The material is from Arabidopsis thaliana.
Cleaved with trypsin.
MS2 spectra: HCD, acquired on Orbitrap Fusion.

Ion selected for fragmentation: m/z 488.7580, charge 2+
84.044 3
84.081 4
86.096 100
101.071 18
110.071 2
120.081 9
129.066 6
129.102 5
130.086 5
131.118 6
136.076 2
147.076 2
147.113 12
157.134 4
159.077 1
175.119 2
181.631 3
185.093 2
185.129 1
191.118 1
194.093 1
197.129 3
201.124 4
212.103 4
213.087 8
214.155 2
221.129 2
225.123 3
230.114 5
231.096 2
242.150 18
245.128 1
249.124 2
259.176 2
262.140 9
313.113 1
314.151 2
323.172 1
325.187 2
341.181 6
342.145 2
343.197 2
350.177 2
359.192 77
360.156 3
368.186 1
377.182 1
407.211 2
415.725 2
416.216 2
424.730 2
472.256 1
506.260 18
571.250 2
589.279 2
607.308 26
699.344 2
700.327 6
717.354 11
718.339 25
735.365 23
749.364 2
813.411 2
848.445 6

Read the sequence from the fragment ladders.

Precursor neutral mass is 975.501 Da (m/z 488.7580, charge state 2+).

Starting from water plus a proton (19.018), the y series reads from the C-terminus:
y1 147.113: +128.095 = K
y2 262.140: +115.027 = D
y3 359.192: +97.052 = P
y4 506.260: +147.068 = F
y5 607.308: +101.048 = T
y6 735.365: +128.057 = Q
y7 848.445: +113.080 = L/I
Delta mass, final y ion to intact peptide (MH+): 128.06 = possibly Q, or A + G (order not shown)

b series from the N-terminal end, starting value H+ (1.007):
b? 129.066: +128.059 = possibly Q, or A + G (order not shown)
b? 242.150: +113.084 = L/I

These singly charged ions give only part of the sequence: [128.059 Da]LQTFPDK. Any L could be I.

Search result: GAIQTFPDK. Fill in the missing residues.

- GA: calculated 128.059, observed 128.059
Peptide mass: 975.503 Da (calculated).

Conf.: 0.99
Annotated peaks: Q-NH3 immonium at 84.044 | K-NH3 immonium at 84.081 | L/I immonium at 86.096 | a2 at 101.071 | F immonium at 120.081 | b2 at 129.066 | y1-H2O at 129.102 | y1-NH3 at 130.086 | y1 at 147.113 | internal AI-CO at 157.134 | internal PD-CO at 185.093 | internal AI at 185.129 | internal QT-H2O at 212.103 | internal PD at 213.087 | a3 at 214.155 | internal TF-CO at 221.129 | internal QT at 230.114 | b3 at 242.150 | internal FP at 245.128 | internal TF at 249.124 | y2 at 262.140 | internal IQT-H2O at 325.187 | y3-H2O at 341.181 | internal IQT at 343.197 | y3 at 359.192 | internal FPD at 360.156 | y6^2+ at 368.186 | internal QTF at 377.182 | y7-H2O^2+ at 415.725 | y7-NH3^2+ at 416.216 | y7^2+ at 424.730 | y4 at 506.260 | y5 at 607.308 | y6-H2O at 717.354 | y6-NH3 at 718.339 | y6 at 735.365 | y7 at 848.445